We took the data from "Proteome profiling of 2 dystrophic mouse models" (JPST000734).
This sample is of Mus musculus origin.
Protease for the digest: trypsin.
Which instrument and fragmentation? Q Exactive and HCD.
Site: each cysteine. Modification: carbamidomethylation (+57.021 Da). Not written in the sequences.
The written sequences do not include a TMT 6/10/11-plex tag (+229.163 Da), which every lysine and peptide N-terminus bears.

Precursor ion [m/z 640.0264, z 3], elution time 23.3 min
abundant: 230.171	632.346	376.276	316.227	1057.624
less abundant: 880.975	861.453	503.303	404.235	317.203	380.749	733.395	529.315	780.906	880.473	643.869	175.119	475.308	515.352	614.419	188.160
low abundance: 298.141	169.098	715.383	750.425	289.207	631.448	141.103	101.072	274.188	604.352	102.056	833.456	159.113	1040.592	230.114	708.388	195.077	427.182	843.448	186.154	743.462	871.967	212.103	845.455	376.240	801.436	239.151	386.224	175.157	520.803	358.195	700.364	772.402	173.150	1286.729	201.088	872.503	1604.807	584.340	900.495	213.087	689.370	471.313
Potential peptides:
  SSVETQPAEEVRK (0.99)
Formula: C76[13C]8H142N20[15N]2O28 | Monoisotopic mass: 1917.0573 Da | Error: +0.0 ppm | Intensity explained: 78% | Backbone bonds with an ion: 9 of 12 | Species: Mus musculus | Neutral mass: 1917.057 Da | Order taken from the database: P7-E9, V11-R12
Identified fragments:
376.28 y1
631.45 y3
316.23 y3²⁺
380.75 y4²⁺
1057.62 y7
529.32 y7²⁺
1286.73 y9
643.87 y9²⁺
708.39 y10²⁺
801.44 y12²⁺
317.20 b1
404.24 b2
503.30 b3
632.35 b4
733.40 b5
861.45 b6
515.35 y2-NH3
614.42 y3-NH3
743.46 y4-NH3
872.50 y5-NH3
1040.59 y7-NH3
520.80 y7-NH3²⁺
584.34 y8-H2O²⁺
386.22 b2-H2O
715.38 b5-H2O
843.45 b6-H2O
289.21 a1
376.24 a2
475.31 a3
604.35 a4
833.46 a6
141.10 internal PA-CO
169.10 internal PA
201.09 internal AE
212.10 internal TQ-H2O
230.11 internal TQ
298.14 internal PAE
427.18 internal PAEE
101.07 imm(Q)
102.06 imm(E)
230.17 tag ion